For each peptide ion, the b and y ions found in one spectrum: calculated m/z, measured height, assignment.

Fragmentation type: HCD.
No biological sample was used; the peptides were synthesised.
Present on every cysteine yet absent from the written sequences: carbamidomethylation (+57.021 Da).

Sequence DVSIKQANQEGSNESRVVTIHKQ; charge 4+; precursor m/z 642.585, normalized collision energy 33
```text
[147.076,48] (y1)
[215.103,100] (b2)
[263.161,2] (y4²⁺)
[272.160,1] (b5²⁺)
[275.171,79] (y2)
[302.135,30] (b3)
[412.230,46] (y3)
[415.219,6] (b4)
[428.730,3] (b8²⁺)
[492.759,11] (b9²⁺)
[525.314,7] (y4)
[534.320,12] (y9²⁺)
[543.314,3] (b5)
[557.280,4] (b10²⁺)
[598.841,8] (y10²⁺)
[626.362,18] (y5)
[655.862,23] (y11²⁺)
[671.372,9] (b6)
[699.378,15] (y12²⁺)
[718.373,29] (y19³⁺)
[719.370,56] (b20³⁺)
[727.889,82] (y13²⁺)
[742.409,12] (b7)
[756.068,4] (y20³⁺)
[785.079,42] (y21³⁺)
[792.410,35] (y14²⁺)
[856.440,22] (y15²⁺)
[856.452,22] (b8)
[913.461,10] (y16²⁺)
[948.980,11] (y17²⁺)
[971.485,3] (b18²⁺)
[1013.009,13] (y18²⁺)
[1077.057,3] (y19²⁺)
```

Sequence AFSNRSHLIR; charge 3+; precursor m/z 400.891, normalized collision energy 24
```text
[175.119,6] (y1)
[219.113,4] (b2)
[269.677,1] (y4²⁺)
[288.203,2] (y2)
[306.145,1] (b3)
[391.243,1] (y6²⁺)
[400.694,1] (b7²⁺)
[401.287,5] (y3)
[448.265,6] (y7²⁺)
[457.236,1] (b8²⁺)
[491.781,100] (y8²⁺)
[538.346,1] (y4)
[565.315,32] (y9²⁺)
[625.378,1] (y5)
[663.321,1] (b6)
[800.380,1] (b7)
```

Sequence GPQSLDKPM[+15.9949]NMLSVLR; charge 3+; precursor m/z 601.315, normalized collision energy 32
```text
[155.081,38] (b2)
[175.119,14] (y1)
[283.140,11] (b3)
[288.203,5] (y2)
[370.172,7] (b4)
[387.271,5] (y3)
[474.303,28] (y4)
[483.256,1] (b5)
[538.783,34] (y9²⁺)
[542.758,1] (b10²⁺)
[587.388,30] (y5)
[598.283,2] (b6)
[602.831,30] (y10²⁺)
[660.344,31] (y11²⁺)
[716.886,29] (y12²⁺)
[718.428,10] (y6)
[726.378,2] (b7)
[760.402,100] (y13²⁺)
[824.431,26] (y14²⁺)
[832.471,14] (y7)
[979.506,3] (y8)
[1076.559,47] (y9)
[1204.654,2] (y10)
[1319.681,1] (y11)
```

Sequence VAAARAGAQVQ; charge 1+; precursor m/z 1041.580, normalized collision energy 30
```text
[242.150,10] (b3)
[313.187,11] (b4)
[469.288,62] (b5)
[540.325,12] (b6)
[573.299,14] (y6)
[597.347,10] (b7)
[668.384,34] (b8)
[796.442,31] (b9)
[800.437,15] (y8)
[895.511,100] (b10)
```